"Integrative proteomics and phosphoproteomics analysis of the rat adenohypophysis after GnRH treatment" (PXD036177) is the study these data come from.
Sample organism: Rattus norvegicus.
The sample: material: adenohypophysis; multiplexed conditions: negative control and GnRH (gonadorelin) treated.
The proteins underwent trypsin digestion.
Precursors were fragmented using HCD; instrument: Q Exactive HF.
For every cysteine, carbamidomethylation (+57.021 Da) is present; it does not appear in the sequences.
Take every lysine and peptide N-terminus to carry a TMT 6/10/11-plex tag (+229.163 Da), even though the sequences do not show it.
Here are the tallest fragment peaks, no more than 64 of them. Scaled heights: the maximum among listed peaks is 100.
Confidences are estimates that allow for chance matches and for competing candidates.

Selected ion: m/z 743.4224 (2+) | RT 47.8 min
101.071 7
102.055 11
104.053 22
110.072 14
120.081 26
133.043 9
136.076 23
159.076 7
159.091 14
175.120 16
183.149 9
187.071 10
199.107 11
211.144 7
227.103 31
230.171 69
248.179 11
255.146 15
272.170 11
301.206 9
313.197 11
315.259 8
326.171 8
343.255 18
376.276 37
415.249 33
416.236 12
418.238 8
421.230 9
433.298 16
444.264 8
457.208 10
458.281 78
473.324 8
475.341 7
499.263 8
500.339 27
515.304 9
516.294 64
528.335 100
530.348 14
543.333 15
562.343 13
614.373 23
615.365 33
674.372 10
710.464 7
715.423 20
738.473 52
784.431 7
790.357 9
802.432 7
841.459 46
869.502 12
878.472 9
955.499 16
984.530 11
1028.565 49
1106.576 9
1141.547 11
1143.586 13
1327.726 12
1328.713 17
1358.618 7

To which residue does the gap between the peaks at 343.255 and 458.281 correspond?
They sit 115.026 apart, and that matches aspartate (D) (residue mass 115.027).

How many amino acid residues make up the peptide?
Its length is 9 residues.

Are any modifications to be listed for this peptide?
Modifications to report: none.

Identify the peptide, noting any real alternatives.
LDPFSSFSK - near certain

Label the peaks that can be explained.
y1 +K (376.276), y7 (1028.565), y8 +D (1143.586), b1 +L (343.255), b2 +D (458.281), a1 (315.259), imm F (120.081), intact tag (230.171)